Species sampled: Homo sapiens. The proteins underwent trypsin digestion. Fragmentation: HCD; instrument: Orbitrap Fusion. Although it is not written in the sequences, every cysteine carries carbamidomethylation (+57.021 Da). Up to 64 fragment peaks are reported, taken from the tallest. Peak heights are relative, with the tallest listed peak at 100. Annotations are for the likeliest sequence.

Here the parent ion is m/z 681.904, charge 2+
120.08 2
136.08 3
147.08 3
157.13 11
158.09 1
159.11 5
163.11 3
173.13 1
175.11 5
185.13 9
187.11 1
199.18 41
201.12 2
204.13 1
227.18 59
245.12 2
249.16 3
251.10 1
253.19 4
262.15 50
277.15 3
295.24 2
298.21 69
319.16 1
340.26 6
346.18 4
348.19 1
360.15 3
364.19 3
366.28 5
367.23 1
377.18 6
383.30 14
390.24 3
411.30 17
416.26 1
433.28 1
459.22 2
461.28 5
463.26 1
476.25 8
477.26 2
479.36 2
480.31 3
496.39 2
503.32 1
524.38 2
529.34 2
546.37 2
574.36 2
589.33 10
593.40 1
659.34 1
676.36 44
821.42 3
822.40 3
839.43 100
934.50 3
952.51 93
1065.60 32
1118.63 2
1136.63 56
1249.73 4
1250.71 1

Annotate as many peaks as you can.
262.15 y2 +SR; 377.18 y3 +D; 476.25 y4 +V; 589.33 y5 +I; 676.36 y6 +S; 839.43 y7 +Y; 952.51 y8 +L; 1065.60 y9 +I; 1136.63 y10 +A; 1249.73 y11 +L; 227.18 b2 +LL; 298.21 b3 +A; 411.30 b4 +I; 524.38 b5 +L; 158.09 y1-NH3; 245.12 y2-NH3; 360.15 y3-NH3; 459.22 y4-NH3; 659.34 y6-NH3; 821.42 y7-H2O; 822.40 y7-NH3; 934.50 y8-H2O; 1118.63 y10-H2O; 199.18 a2; 383.30 a4; 496.39 a5; 157.13 LA-CO internal; 173.13 SI-CO internal; 185.13 LA internal; 201.12 SI internal; 249.16 LY-CO internal; 251.10 YS internal; 277.15 LY internal; 346.18 LYS-H2O internal; 364.19 LYS internal; 390.24 ILY internal; 461.28 AILY internal; 463.26 YSIV internal; 136.08 immonium Y

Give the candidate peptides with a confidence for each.
#1 LLAILYSIVDSR (confidence 99%)

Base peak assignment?
Assignment for m/z 839.43: y7, i.e. the last 7 residues (YSIVDSR), charge 1+.

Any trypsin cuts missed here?
Missed cleavages: none.

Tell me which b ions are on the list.
b2, b3, b4 and b5.

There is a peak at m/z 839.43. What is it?
The m/z 839.43 peak is y7, meaning the last 7 residues (YSIVDSR), charge 1+.